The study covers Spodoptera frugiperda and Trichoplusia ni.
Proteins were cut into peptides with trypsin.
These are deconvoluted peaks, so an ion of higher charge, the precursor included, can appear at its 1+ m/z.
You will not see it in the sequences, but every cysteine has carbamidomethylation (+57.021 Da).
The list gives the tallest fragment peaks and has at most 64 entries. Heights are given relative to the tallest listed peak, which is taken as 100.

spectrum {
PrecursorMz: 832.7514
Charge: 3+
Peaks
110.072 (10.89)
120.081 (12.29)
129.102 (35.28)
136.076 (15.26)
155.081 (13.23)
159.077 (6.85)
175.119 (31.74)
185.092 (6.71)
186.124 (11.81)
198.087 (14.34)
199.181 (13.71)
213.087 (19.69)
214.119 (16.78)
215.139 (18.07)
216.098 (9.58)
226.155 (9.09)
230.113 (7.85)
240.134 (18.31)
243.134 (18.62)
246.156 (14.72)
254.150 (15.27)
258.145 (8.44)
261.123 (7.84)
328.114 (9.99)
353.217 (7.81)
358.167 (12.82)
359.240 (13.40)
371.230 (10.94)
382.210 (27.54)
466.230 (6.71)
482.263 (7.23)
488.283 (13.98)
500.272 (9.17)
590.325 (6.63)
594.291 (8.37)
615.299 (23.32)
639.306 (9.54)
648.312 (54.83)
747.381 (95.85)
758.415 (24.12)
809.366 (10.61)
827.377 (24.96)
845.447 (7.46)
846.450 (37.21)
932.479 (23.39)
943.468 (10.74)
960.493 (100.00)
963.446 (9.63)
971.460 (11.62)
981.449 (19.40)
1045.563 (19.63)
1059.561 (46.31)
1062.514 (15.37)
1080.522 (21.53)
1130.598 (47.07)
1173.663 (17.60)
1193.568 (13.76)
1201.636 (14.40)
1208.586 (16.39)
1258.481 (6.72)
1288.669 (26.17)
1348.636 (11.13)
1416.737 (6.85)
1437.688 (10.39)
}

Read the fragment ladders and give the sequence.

The precursor at m/z 832.7514, charge 3+, has a neutral mass of 2495.232 Da.

The y-ion series, read from the C-terminus, with a start of 19.018 (water plus a proton):
y1 175.119: +156.101 = R
y2 246.156: +71.037 = A
y3 359.240: +113.084 = L/I
y4 488.283: +129.043 = E
y5 648.312: +160.029 = C(+57.02)
y6 747.381: +99.069 = V
y7 846.450: +99.069 = V
y8 960.493: +114.043 = N
y9 1059.561: +99.068 = V
y10 1130.598: +71.037 = A
y11 1201.636: +71.038 = A
y12 1288.669: +87.033 = S
y13 1416.737: +128.068 = Q
From the last y ion up to MH+: 1079.50 = a gap, not read here

b series | from N-terminus | start H+ (1.007):
b2 258.145: +257.138 = a mass that would fit E + K, or R + T
b3 371.230: +113.085 = L/I
b4 500.272: +129.042 = E
b5 615.299: +115.027 = D
b7 827.377: +212.078 = a mass that would fit D + P
b9 981.449: +154.072 = a mass that would fit G + P
b10 1080.522: +99.073 = V
b11 1208.586: +128.064 = Q
b(n) 1437.688: +229.102 = a mass that would fit Q + T

So far the sequence reads [gap 257.138]LED[gap 212.078][gap 154.072]VQSAAVNVVCELAR, with masses in place of the unread parts. L stands for leucine or isoleucine, which have the same mass.

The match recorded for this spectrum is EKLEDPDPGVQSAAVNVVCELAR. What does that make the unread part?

- EK: calculated 257.138, observed 257.138
- PD: calculated 212.080, observed 212.078
- PG: calculated 154.074, observed 154.072
Its calculated mass is 2495.233 Da, and the precursor gives 2495.232.

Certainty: very strong, 99%
Peak labels: y8 = 960.493; y6 = 747.381; y5 = 648.312; y10 = 1130.598; y9 = 1059.561; y7 = 846.450; y1 = 175.119; PGVQ internal = 382.210; y12 = 1288.669; b7 = 827.377; y18-H2O²⁺ = 932.479; b5 = 615.299; b10 = 1080.522; DP internal = 213.087; b9 = 981.449; LE internal = 243.134; b2-H2O = 240.134; LE-CO internal = 215.139; VN internal = 214.119; b11 = 1208.586; b10-H2O = 1062.514; PGV internal = 254.150; y2 = 246.156; y11 = 1201.636; QS-H2O internal = 198.087; y4 = 488.283; y3 = 359.240; PG internal = 155.081; VN-CO internal = 186.124; b13-H2O = 1348.636; b3 = 371.230; y8-NH3 = 943.468; b7-H2O = 809.366; b14 = 1437.688; DPD internal = 328.114; b9-H2O = 963.446; QS internal = 216.098; b12-H2O²⁺ = 639.306; b4 = 500.272; b2 = 258.145; PDPGVQ internal = 594.291; SAA internal = 230.113; b3-H2O = 353.217; b4-H2O = 482.263; SA internal = 159.077; y13 = 1416.737; PDPGV internal = 466.230; DP-CO internal = 185.092